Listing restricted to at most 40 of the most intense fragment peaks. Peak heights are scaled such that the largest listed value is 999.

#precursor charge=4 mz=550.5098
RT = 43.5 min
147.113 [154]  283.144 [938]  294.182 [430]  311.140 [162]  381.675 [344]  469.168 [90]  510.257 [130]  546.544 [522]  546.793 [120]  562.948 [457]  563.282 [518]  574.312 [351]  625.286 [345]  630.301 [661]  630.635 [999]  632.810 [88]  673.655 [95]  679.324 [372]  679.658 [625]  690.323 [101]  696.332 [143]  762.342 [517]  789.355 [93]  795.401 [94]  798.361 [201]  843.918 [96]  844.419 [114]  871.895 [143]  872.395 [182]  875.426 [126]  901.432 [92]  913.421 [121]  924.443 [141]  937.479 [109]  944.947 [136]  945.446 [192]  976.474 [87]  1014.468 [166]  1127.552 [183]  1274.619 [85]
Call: YFSDFRPYFTIHDSEFK, near certain
Mods: none
Calculated monoisotopic mass: 2198.0109 Da
Error: -0.4 ppm
Bonds covered: 12 of 16
Neutral mass: 2198.010 Da
Assignments:
147.113 [154] [y1+]  283.144 [938] [a2+]  294.182 [430] [y2+]  311.140 [162] [b2+]  381.675 [344] [y6++]  469.168 [90] [int. HDSE]  510.257 [130] [y4+]  546.544 [522] [?]  546.793 [120] [?]  562.948 [457] [y13+++]  563.282 [518] [y13+++ isotope]  574.312 [351] [?]  625.286 [345] [y5+]  630.301 [661] [y15+++]  630.635 [999] [y15+++ isotope]  632.810 [88] [?]  673.655 [95] [?]  679.324 [372] [y16+++]  679.658 [625] [y16+++ isotope]  690.323 [101] [?]  696.332 [143] [?]  762.342 [517] [y6+]  789.355 [93] [?]  795.401 [94] [?]  798.361 [201] [b6-H2O+]  843.918 [96] [y13++]  844.419 [114] [y13++ isotope]  871.895 [143] [?]  872.395 [182] [?]  875.426 [126] [y7+]  901.432 [92] [y14++]  913.421 [121] [b7+]  924.443 [141] [?]  937.479 [109] [?]  944.947 [136] [y15++]  945.446 [192] [y15++ isotope]  976.474 [87] [y8+]  1014.468 [166] [?]  1127.552 [183] [?]  1274.619 [85] [?]

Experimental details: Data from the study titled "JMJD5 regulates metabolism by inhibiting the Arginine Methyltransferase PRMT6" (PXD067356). The study covers Homo sapiens and Mus musculus. Experimental condition: genotype: JMJD5 catalytically dead mutant. Proteins were proteolysed with trypsin. Instrument: Orbitrap Fusion Lumos; fragmentation: HCD.